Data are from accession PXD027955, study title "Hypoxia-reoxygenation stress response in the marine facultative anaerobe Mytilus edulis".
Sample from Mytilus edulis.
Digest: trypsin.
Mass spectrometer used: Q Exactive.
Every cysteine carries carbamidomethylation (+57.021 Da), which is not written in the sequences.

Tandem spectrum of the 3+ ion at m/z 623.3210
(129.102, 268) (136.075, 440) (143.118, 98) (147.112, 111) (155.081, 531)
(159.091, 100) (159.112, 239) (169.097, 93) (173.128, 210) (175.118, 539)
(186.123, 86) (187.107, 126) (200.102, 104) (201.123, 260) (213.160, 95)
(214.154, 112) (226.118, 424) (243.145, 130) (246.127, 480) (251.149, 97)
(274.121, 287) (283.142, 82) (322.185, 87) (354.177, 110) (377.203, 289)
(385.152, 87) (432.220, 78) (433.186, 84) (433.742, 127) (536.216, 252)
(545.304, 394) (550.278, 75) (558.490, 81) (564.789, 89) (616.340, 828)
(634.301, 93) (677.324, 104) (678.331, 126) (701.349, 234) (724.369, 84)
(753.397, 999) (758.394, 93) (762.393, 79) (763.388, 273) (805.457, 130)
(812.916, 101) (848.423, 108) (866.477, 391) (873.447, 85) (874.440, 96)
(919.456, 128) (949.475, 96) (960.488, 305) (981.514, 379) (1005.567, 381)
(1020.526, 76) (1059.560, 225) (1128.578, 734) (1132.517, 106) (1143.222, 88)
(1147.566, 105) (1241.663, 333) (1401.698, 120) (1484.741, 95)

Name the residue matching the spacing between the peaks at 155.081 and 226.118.
Spacing 71.037 -> alanine (A), residue mass 71.037.

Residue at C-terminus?
R = arginine.

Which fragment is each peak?
155.081	b2
169.097	internal-PA
175.118	y1
200.102	internal-AQ
226.118	b3
246.127	internal-IC-CO
251.149	internal-IH
274.121	internal-IC
322.185	internal-IHA
354.177	b4
377.203	y6^2
432.220	y3
433.742	y7^2
536.216	internal-CIFD
545.304	y4
564.789	y9^2
616.340	y5
701.349	y11^2
753.397	y6
812.916	y13-H2O^2
866.477	y7
981.514	y8
1128.578	y9
1241.663	y10
1401.698	y11

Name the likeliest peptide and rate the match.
{"GPAQICIFDIHALQER": 0.99}

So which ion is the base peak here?
The peak at m/z 753.397 is y6: the last 6 residues (HALQER), charge 1+.

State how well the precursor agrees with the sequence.
Theory gives m/z 623.3210; the error is then +0.1 ppm.